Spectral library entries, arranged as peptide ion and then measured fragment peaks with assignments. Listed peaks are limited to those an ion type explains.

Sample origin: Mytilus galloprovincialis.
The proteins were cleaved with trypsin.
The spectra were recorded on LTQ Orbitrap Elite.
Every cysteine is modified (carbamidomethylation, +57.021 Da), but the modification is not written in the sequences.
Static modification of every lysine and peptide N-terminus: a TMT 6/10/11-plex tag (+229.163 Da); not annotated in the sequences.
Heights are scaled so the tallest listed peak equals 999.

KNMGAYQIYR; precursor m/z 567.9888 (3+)
• 136.076 (843) = imm. Y
• 158.093 (195) = y1-NH3
• 175.119 (846) = y1
• 230.170 (999) = cleaved tag
• 292.129 (176) = internal GAY
• 321.155 (222) = y2-NH3
• 742.389 (146) = y5
• 870.445 (283) = y7
• 932.574 (582) = a5
• 960.566 (992) = b5
• 1095.635 (299) = a6
• 1115.528 (293) = y9
• 1123.624 (558) = b6
• 1223.696 (162) = a7
• 1251.694 (434) = b7
• 1701.950 (305) = precursor
Assignment confidence: 99%

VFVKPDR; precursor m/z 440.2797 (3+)
• 120.081 (134) = imm. F
• 175.119 (636) = y1
• 230.170 (999) = cleaved tag
• 273.119 (63) = y2-NH3
• 301.243 (151) = a1
• 329.239 (200) = b1
• 370.172 (160) = y3-NH3
• 387.199 (164) = y3
• 476.306 (254) = b2
• 575.375 (100) = b3
• 904.636 (70) = a4
• 932.632 (162) = b4
• 990.586 (206) = y6
Assignment confidence: 95%

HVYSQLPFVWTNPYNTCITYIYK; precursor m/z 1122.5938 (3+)
• 136.076 (191) = imm. Y
• 159.092 (254) = imm. W
• 217.135 (227) = internal PF-CO
• 230.171 (526) = cleaved tag
• 233.130 (181) = internal PY-CO
• 245.130 (301) = internal PF
• 261.125 (98) = internal PY
• 344.199 (112) = internal PFV
• 367.231 (509) = b1
• 375.169 (211) = internal NPY
• 376.277 (310) = y1
• 466.300 (481) = b2
• 539.342 (535) = y2
• 629.364 (293) = b3
• 652.426 (294) = y3
• 698.384 (96) = b4-H2O
• 716.397 (340) = b4
• 815.493 (177) = y4
• 826.446 (212) = b5-H2O
• 844.456 (999) = b5
• 916.541 (436) = y5
• 929.551 (191) = a6
• 957.541 (946) = b6
• 1029.624 (125) = y6
• 1189.645 (133) = y7
Assignment confidence: 99%

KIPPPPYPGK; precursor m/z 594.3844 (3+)
• 136.076 (262) = imm. Y
• 230.172 (999) = cleaved tag
• 376.278 (96) = y1
• 530.353 (566) = y3
• 587.433 (496) = b1
• 672.518 (421) = a2
• 693.419 (113) = y4
• 700.514 (474) = b2
• 790.467 (199) = y5
• 797.570 (233) = b3
• 887.525 (114) = y6
Assignment confidence: 99%